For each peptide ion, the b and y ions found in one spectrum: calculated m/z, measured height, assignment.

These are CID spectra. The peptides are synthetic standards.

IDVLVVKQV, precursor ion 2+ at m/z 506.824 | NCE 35
229.1183 = 38 [b2]
246.1448 = 29 [y2]
328.1867 = 55 [b3]
374.2398 = 57 [y3]
384.2549 = 2 [b7 2+]
392.7682 = 16 [y7 2+]
441.2708 = 44 [b4]
448.2842 = 87 [b8 2+]
473.3082 = 100 [y4]
540.3392 = 67 [b5]
572.3766 = 96 [y5]
639.4076 = 67 [b6]
685.4607 = 60 [y6]
767.5026 = 43 [b7]
784.5291 = 41 [y7]
895.5612 = 53 [b8]
899.5560 = 5 [y8]

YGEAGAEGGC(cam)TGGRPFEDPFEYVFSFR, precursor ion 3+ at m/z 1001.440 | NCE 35
350.1347 = 3 [b3]
409.2194 = 2 [y3]
421.1718 = 5 [b4]
478.1932 = 1 [b5]
549.2303 = 4 [b6]
556.2878 = 6 [y4]
596.2953 = 5 [y9 2+]
653.8088 = 1 [y10 2+]
655.3562 = 5 [y5]
662.2728 = 4 [b14 2+]
678.2729 = 8 [b7]
735.2944 = 2 [b8]
784.3334 = 1 [b16 2+]
792.3159 = 1 [b9]
818.4196 = 10 [y6]
840.3907 = 17 [y13 2+]
848.8546 = 8 [b17 2+]
906.3681 = 37 [b18 2+]
918.4412 = 6 [y14 2+]
947.4622 = 18 [y7]
952.3465 = 3 [b10]
975.4626 = 19 [y16 2+]
1025.9866 = 13 [y17 2+]
1028.4287 = 2 [b20 2+]
1053.3942 = 2 [b11]
1092.9500 = 5 [b21 2+]
1094.5305 = 4 [y8]
1106.0018 = 12 [y18 2+]
1110.4156 = 1 [b12]
1134.5126 = 29 [y19 2+]
1163.0233 = 100 [y20 2+]
1174.4817 = 3 [b22 2+]
1191.5834 = 46 [y9]
1224.0159 = 2 [b23 2+]
1227.5446 = 63 [y21 2+]
1263.0631 = 33 [y22 2+]
1291.5739 = 82 [y23 2+]
1306.6102 = 8 [y10]
1323.5382 = 9 [b14]
1327.0924 = 43 [y24 2+]
1391.6138 = 7 [y25 2+]
1414.6003 = 2 [b26 2+]
1420.5909 = 5 [b15]
1435.6528 = 2 [y11]
1679.7740 = 4 [y13]
1811.7290 = 2 [b18]

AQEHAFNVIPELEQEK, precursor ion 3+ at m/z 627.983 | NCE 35
436.7216 = 51 [y7 2+]
449.2143 = 20 [b8 2+]
493.2637 = 6 [y8 2+]
505.7563 = 97 [b9 2+]
533.2566 = 2 [y4]
618.8040 = 2 [b11 2+]
646.3406 = 2 [y5]
675.3461 = 3 [b12 2+]
739.8674 = 2 [b13 2+]
775.3832 = 1 [y6]
868.4179 = 2 [b15 2+]
872.4360 = 100 [y7]
897.4213 = 25 [b8]
985.5201 = 1 [y8]
1010.5054 = 20 [b9]

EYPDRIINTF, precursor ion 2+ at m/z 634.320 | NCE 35
267.1339 = 19 [y2]
293.1132 = 11 [b2]
381.1768 = 21 [y3]
382.2267 = 4 [y6 2+]
488.2665 = 100 [y8 2+]
494.2609 = 6 [y4]
501.2562 = 2 [b8 2+]
551.7800 = 43 [b9 2+]
569.7982 = 4 [y9 2+]
607.3450 = 8 [y5]
661.2940 = 3 [b5]
763.4461 = 3 [y6]
774.3781 = 10 [b6]
878.4730 = 2 [y7]
887.4622 = 36 [b7]
975.5258 = 43 [y8]
1001.5051 = 15 [b8]
1102.5527 = 3 [b9]

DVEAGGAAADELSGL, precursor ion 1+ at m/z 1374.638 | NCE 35
600.2624 = 8 [b7]
633.3090 = 1 [y6]
671.2995 = 13 [b8]
704.3461 = 5 [y7]
742.3366 = 23 [b9]
775.3832 = 15 [y8]
846.4203 = 5 [y9]
857.3635 = 14 [b10]
903.4418 = 6 [y10]
960.4633 = 27 [y11]
986.4061 = 42 [b11]
1031.5004 = 24 [y12]
1099.4902 = 100 [b12]
1160.5430 = 21 [y13]
1186.5222 = 88 [b13]
1243.5437 = 59 [b14]
1259.6113 = 2 [y14]

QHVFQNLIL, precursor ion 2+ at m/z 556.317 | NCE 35
245.1860 = 7 [y2]
434.2272 = 40 [b7 2+]
490.7693 = 100 [b8 2+]
512.2616 = 1 [b4]
640.3202 = 1 [b5]
754.3631 = 2 [b6]
867.4471 = 27 [b7]
980.5312 = 2 [b8]

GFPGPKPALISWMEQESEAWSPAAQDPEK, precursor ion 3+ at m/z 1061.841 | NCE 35
373.2082 = 5 [y3]
471.7300 = 1 [y9 2+]
488.2351 = 7 [y4]
489.7922 = 1 [b10 2+]
533.3082 = 2 [b11 2+]
616.2937 = 5 [y5]
664.8095 = 2 [y12 2+]
687.3308 = 12 [y6]
691.8681 = 3 [b13 2+]
708.3255 = 1 [y13 2+]
752.4090 = 3 [b8]
756.3894 = 4 [b14 2+]
758.3679 = 5 [y7]
772.8468 = 2 [y14 2+]
820.4187 = 2 [b15 2+]
836.8761 = 3 [y15 2+]
855.4207 = 66 [y8]
865.4930 = 5 [b9]
884.9400 = 7 [b16 2+]
901.3974 = 3 [y16 2+]
928.4560 = 9 [b17 2+]
942.4527 = 100 [y9]
966.9177 = 7 [y17 2+]
978.5771 = 11 [b10]
992.9773 = 8 [b18 2+]
1028.4958 = 38 [b19 2+]
1065.6091 = 2 [b11]
1103.4733 = 6 [y19 2+]
1121.5355 = 54 [b20 2+]
1128.5320 = 44 [y10]
1160.0154 = 1 [y20 2+]
1165.0515 = 52 [b21 2+]
1199.5691 = 24 [y11]
1213.5779 = 3 [b22 2+]
1216.5574 = 5 [y21 2+]
1249.0964 = 6 [b23 2+]
1251.6885 = 5 [b12]
1252.0759 = 8 [y22 2+]
1284.6150 = 12 [b24 2+]
1300.6023 = 7 [y23 2+]
1328.6117 = 8 [y12]
1348.6443 = 23 [b25 2+]
1364.6498 = 3 [y24 2+]
1382.7289 = 5 [b13]
1406.1578 = 20 [b26 2+]
1413.1761 = 3 [y25 2+]
1415.6438 = 7 [y13]
1441.6869 = 3 [y26 2+]
1454.6842 = 2 [b27 2+]
1511.7715 = 5 [b14]
1519.2054 = 3 [b28 2+]
1544.6864 = 3 [y14]
1563.7474 = 2 [y28 2+]
1639.8301 = 2 [b15]
1801.7875 = 1 [y16]